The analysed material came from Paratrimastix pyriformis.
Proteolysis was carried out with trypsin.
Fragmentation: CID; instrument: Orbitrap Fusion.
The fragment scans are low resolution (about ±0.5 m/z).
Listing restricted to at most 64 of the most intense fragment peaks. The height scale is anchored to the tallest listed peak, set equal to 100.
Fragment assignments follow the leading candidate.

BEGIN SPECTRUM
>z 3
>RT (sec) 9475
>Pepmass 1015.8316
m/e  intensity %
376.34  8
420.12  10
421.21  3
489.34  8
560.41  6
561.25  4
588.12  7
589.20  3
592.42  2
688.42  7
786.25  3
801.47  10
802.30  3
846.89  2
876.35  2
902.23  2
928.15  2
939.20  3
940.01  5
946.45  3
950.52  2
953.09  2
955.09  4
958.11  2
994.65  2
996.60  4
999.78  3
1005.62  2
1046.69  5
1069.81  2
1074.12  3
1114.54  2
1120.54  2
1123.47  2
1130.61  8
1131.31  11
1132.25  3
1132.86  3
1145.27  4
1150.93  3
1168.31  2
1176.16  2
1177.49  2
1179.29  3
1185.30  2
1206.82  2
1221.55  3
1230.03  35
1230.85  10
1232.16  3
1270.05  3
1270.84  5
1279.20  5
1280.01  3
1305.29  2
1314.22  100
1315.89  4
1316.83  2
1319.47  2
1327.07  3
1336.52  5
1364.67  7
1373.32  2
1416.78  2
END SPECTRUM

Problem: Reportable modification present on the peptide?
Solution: Affirmative: acetylation on the N-terminus, oxidation on M1, carbamidomethylation on C16, carbamidomethylation on C17 and a TMT 6/10/11-plex tag on K25.

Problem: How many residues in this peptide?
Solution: 25 residues in total.

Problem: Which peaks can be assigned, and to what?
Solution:
376.34 → y1 +K[TMT6plex]
489.34 → y2 +L
560.41 → y3 +A
688.42 → y4 +Q
801.47 → y5 +L
1046.69 → y16^2
1130.61 → y18^2 +PA
1230.03 → y20^2 +PT
420.12 → b3 +[Acetyl]-M[Oxidation]ET
588.12 → b5 +PA
786.25 → b7 +PT
1279.20 → b23^2
1270.05 → b23-H2O^2
421.21 → b3 isotope
589.20 → b5 isotope
802.30 → y5 isotope

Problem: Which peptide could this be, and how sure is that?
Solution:
* [Acetyl]-M[Oxidation]ETPAPTPATLGEDQC[Carbamidomethyl]C[Carbamidomethyl]DLVLQALK[TMT6plex]: 99%

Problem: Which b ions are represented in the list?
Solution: b3, b5, b7 and b23.

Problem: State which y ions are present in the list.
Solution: y1, y2, y3, y4, y5, y16, y18 and y20.

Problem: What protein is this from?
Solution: phenylalanine--tRNA ligase (PAPYR_1320, A0ABQ8UX44), residues 1 to 25.

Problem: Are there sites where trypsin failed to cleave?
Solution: The peptide contains none.